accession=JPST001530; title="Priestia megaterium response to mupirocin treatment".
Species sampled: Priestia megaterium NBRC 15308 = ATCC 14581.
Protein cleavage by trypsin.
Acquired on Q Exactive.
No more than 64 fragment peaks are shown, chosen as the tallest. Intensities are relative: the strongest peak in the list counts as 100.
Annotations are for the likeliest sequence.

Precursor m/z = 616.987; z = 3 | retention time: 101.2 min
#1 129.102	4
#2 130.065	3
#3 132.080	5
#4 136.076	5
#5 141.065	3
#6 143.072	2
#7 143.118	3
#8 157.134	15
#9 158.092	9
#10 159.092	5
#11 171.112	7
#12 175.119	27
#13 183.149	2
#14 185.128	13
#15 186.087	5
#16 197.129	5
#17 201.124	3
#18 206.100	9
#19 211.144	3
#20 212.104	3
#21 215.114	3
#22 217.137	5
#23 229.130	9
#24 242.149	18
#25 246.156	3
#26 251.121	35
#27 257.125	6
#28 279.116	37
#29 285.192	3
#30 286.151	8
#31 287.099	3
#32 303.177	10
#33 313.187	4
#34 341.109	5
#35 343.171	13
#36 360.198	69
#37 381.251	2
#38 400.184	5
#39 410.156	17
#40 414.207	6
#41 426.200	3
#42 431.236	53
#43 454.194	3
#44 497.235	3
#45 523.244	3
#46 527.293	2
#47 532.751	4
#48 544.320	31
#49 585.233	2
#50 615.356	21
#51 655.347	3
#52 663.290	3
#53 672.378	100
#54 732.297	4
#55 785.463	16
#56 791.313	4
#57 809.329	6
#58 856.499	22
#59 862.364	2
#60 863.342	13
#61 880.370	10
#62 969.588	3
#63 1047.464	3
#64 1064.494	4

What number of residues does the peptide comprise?
It contains 19 residues.

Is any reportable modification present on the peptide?
No modifications to list.

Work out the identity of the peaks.
175.119: y1 +R
246.156: y2 +A
303.177: y3 +G
360.198: y4 +G
431.236: y5 +A
544.320: y6 +L
615.356: y7 +A
672.378: y8 +G
785.463: y9 +L
856.499: y10 +A
969.588: y11 +I
279.116: b2 +MF
410.156: b3 +M
523.244: b4 +I
809.329: b7 +GND
880.370: b8 +A
1064.494: b10 +IA
158.092: y1-NH3
229.130: y2-NH3
286.151: y3-NH3
343.171: y4-NH3
414.207: y5-NH3
527.293: y6-NH3
655.347: y8-NH3
862.364: b8-H2O
863.342: b8-NH3
1047.464: b10-NH3
251.121: a2
143.118: int. IG-CO
157.134: int. AI-CO
171.112: int. IG
185.128: int. AI
186.087: int. AGG
242.149: int. ALG
257.125: int. AGGA
287.099: int. GND
313.187: int. ALGA
400.184: int. IGND

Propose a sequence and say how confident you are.
1) MFMIGNDAIALGALAGGAR, 99%

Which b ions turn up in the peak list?
b2, b3, b4, b7, b8 and b10.

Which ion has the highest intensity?
m/z: 672.378 | Ion: y8 | Description: the last 8 residues (GALAGGAR), charge 1+